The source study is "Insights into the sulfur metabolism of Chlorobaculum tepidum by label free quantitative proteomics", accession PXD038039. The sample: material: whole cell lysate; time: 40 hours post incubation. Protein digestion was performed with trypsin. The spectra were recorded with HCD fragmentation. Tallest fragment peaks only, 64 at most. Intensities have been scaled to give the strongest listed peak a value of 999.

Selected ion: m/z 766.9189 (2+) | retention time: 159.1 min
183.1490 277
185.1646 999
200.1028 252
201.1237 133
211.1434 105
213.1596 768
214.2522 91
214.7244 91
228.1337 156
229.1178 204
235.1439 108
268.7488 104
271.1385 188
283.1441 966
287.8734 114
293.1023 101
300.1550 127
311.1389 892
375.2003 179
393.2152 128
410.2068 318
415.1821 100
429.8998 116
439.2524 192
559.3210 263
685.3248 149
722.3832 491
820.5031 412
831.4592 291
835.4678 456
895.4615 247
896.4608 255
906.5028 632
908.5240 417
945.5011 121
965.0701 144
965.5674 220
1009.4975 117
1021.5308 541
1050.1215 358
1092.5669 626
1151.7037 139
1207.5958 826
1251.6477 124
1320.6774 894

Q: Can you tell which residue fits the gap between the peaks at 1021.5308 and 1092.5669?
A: For a gap of 71.0361, the match is alanine (A), with residue mass 71.0371.

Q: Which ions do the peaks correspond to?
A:
ion	m/z
y3	375.2003
y5	559.3210
y6	722.3832
y7	835.4678
y8	906.5028
y9	1021.5308
y10	1092.5669
y11	1207.5958
y12	1320.6774
b2	213.1596
a2	185.1646
LD-CO internal	201.1237
LD internal	229.1178
LDA internal	300.1550
LDAD internal	415.1821

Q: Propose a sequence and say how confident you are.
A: LVLDADALYAIAER [99%]
Likely also present: FYVLNPIIDYM[+15.9949]K/2 at m/z 766.40, with b2 311.1389, b3 410.2068, y5 685.3248, y7 895.4615, y8 1009.4975